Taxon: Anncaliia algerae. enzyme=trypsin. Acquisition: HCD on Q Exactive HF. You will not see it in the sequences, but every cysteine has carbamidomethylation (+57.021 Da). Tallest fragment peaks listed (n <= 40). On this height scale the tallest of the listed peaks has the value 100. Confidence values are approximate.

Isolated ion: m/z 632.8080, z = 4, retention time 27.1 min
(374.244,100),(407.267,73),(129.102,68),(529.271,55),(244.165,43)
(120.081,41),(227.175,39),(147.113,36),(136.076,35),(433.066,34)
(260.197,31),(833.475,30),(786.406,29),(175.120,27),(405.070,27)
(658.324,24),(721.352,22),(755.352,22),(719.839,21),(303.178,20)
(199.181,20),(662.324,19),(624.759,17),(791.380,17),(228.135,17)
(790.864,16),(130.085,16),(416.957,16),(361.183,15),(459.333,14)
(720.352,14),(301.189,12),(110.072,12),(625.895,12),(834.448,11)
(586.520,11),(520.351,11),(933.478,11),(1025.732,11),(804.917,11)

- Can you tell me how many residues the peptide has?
  The peptide has 21 residues.

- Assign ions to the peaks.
  m/z 175.120: y1 +R
m/z 303.178: y2 +Q
m/z 529.271: y4 +PE
m/z 658.324: y5 +E
m/z 786.406: y6 +K
m/z 933.478: y7 +F
m/z 662.324: y10^2+ +FEN
m/z 719.839: y11^2+ +D
m/z 755.352: y12^2+ +A
m/z 790.864: y13^2+ +A
m/z 721.352: b6
m/z 361.183: b6^2+
m/z 834.448: b7 +I
m/z 120.081: imm(F)
m/z 136.076: imm(Y)

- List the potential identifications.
  YKSDLNINAADFENFKEPEQR
Est. probability: 99%

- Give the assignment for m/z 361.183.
  The ion at m/z 361.183 is b6^2+, corresponding to the first 6 residues (YKSDLN), charge 2+.

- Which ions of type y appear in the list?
  y1, y2, y4, y5, y6, y7, y10, y11, y12 and y13.

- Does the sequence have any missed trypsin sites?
  Missed cleavages: 2; C-terminal to K2 and K16.

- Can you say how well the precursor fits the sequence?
  From the calculated m/z, 632.8068, an error of +2.0 ppm follows.